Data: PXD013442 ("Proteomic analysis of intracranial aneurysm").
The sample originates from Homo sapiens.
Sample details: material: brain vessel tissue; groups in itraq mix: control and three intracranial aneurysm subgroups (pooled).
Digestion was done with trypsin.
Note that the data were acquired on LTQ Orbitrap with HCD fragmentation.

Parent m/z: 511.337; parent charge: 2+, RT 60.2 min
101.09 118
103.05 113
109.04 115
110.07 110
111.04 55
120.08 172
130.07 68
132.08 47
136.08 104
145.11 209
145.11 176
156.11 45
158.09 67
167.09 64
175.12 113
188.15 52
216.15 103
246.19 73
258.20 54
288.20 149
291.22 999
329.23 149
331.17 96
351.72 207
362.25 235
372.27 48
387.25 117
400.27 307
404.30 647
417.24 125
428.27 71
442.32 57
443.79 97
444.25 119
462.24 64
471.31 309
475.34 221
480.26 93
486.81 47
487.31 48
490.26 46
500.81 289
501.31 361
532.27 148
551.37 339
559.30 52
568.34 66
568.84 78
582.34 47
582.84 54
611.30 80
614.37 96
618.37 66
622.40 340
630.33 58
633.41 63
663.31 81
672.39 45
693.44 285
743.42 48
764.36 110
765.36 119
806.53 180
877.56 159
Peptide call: (+144.10)-ALAAFLK(+144.10) (prob. 99%)
Modified residues: an iTRAQ 4-plex tag on the N-terminus and an iTRAQ 4-plex tag on K7; Molecular formula: C44[13C]6H84N10[15N]2O10; Calculated monoisotopic mass: 1020.6575 Da; Share of listed intensity explained: 43%; Backbone bonds with an ion: 6 of 6; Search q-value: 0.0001; From protein: Small ribosomal subunit protein eS19 (RPS19, P39019); Protein positions: 17-23; Protein's organism: Homo sapiens; Measured neutral mass: 1020.659 Da; Stretches of unproven order: none
Fragment matches:
101.09 118 ?
103.05 113 ?
109.04 115 ?
110.07 110 ?
111.04 55 ?
120.08 172 imm F
130.07 68 ?
132.08 47 ?
136.08 104 ?
145.11 209 ?
145.11 176 ?
156.11 45 ?
158.09 67 ?
167.09 64 ?
175.12 113 ?
188.15 52 a(1)
216.15 103 b(1)
246.19 73 ?
258.20 54 ?
288.20 149 ?
291.22 999 y(1)
329.23 149 b(2)
331.17 96 ?
351.72 207 ?
362.25 235 ?
372.27 48 a(3)
387.25 117 ?
400.27 307 b(3)
404.30 647 y(2)
417.24 125 ?
428.27 71 ?
442.32 57 ?
443.79 97 ?
444.25 119 ?
462.24 64 ?
471.31 309 b(4)
475.34 221 ?
480.26 93 ?
486.81 47 ?
487.31 48 ?
490.26 46 ?
500.81 289 ?
501.31 361 ?
532.27 148 ?
551.37 339 y(3)
559.30 52 ?
568.34 66 ?
568.84 78 ?
582.34 47 ?
582.84 54 ?
611.30 80 ?
614.37 96 ?
618.37 66 b(5)
622.40 340 y(4)
630.33 58 ?
633.41 63 ?
663.31 81 ?
672.39 45 ?
693.44 285 y(5)
743.42 48 ?
764.36 110 ?
765.36 119 ?
806.53 180 y(6)
877.56 159 ?